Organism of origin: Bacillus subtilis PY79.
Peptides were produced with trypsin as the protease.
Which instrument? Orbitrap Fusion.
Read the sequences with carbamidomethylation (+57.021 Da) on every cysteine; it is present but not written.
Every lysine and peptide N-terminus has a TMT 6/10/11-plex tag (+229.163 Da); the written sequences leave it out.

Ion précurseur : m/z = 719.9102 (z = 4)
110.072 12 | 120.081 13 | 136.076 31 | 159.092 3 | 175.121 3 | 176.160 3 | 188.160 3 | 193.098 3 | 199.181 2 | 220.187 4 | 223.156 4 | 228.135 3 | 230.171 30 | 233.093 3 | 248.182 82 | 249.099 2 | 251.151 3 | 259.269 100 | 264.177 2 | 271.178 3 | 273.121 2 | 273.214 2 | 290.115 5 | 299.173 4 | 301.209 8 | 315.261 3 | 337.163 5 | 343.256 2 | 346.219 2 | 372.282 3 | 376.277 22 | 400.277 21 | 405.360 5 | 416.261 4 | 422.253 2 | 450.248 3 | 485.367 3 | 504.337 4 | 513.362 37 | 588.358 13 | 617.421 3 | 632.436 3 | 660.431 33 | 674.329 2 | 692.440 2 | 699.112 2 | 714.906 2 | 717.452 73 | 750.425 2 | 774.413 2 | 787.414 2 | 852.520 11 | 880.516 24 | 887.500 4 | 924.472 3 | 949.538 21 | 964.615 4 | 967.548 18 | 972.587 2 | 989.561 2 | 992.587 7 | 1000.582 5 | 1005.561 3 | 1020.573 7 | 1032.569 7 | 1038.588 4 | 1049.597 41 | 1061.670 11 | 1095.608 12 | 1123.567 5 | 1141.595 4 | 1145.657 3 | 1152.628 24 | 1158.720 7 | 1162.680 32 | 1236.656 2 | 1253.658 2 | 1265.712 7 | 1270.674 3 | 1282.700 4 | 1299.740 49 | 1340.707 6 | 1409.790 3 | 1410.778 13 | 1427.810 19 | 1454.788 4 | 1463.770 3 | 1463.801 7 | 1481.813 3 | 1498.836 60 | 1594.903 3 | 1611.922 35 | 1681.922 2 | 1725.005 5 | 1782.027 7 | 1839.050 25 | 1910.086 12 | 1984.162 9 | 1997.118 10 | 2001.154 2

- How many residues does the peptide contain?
  Residues: 23.

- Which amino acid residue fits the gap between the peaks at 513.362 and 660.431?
  gap=147.069; residue=phenylalanine (F); residue mass=147.068

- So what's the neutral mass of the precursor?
  The m/z less the proton mass (1.00728), all multiplied by 4, is 2875.612 Da.

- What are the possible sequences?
  AVLFGYSAGGLIAQHIGFTRPDK
Reliability: 0.99

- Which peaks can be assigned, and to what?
  376.28 is y1, 588.36 is y3, 1049.60 is y7, 1162.68 is y8, 1299.74 is y9, 1427.81 is y10, 1498.84 is y11, 1611.92 is y12, 1725.01 is y13, 1782.03 is y14, 1839.05 is y15, 1910.09 is y16, 1997.12 is y17, 301.21 is b1, 400.28 is b2, 513.36 is b3, 660.43 is b4, 717.45 is b5, 880.52 is b6, 967.55 is b7, 1038.59 is b8, 1095.61 is b9, 1152.63 is b10, 1265.71 is b11, 1032.57 is y7-NH3, 1145.66 is y8-NH3, 1409.79 is y10-H2O, 1410.78 is y10-NH3, 1481.81 is y11-NH3, 1594.90 is y12-NH3, 949.54 is b7-H2O, 1020.57 is b8-H2O, 273.21 is a1, 372.28 is a2, 485.37 is a3, 632.44 is a4, 852.52 is a6, 223.16 is int. HI-CO, 228.14 is int. GGL, 251.15 is int. HI, 273.12 is int. SAGG, 299.17 is int. AGGL, 337.16 is int. AQH, 450.25 is int. IAQH, 110.07 is immonium H, 120.08 is immonium F, 136.08 is immonium Y, 230.17 is whole tag

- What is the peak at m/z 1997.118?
  m/z 1997.118 corresponds to y17, i.e. the last 17 residues (SAGGLIAQHIGFTRPDK), charge 1+.

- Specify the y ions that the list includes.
  y1, y3, y7, y8, y9, y10, y11, y12, y13, y14, y15, y16 and y17.